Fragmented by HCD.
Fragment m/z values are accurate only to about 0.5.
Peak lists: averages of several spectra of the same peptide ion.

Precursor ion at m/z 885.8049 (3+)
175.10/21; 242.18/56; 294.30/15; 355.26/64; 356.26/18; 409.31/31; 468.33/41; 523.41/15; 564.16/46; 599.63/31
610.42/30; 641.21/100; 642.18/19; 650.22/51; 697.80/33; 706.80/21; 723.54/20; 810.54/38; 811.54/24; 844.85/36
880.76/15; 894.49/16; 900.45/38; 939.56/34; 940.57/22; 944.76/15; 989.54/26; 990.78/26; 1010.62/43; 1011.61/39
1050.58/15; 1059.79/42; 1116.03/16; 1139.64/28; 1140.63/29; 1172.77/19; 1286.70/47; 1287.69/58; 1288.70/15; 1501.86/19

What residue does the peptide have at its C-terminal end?
R (arginine).

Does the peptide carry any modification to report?
No modification to report.

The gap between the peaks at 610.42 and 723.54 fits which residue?
The difference is 113.12, which corresponds to leucine or isoleucine (L/I), residue mass 113.08.

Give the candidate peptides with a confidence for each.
{"AQILLHGTLHATIFEAESLSNPHR": "almost certain, 99%"}

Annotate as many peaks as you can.
1286.70: y11 | 1010.62: y9 | 810.54: y7 | 939.56: y8 | 409.31: y3 | 610.42: y5 | 1139.64: y10 | 990.78: y18 2+ | 811.54: y7 M+1 | 940.57: y8 M+1 | 175.10: y1 | 706.80: y19 3+ | 723.54: y6 | 1116.03: y20 2+ | 523.41: y4 | 294.30: y2-H2O

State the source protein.
Phospholipase D alpha 1 (PLD1, Q43270), residues 2 to 25.

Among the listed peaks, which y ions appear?
y1, y3, y4, y5, y6, y7, y8, y9, y10, y11, y18, y19 and y20.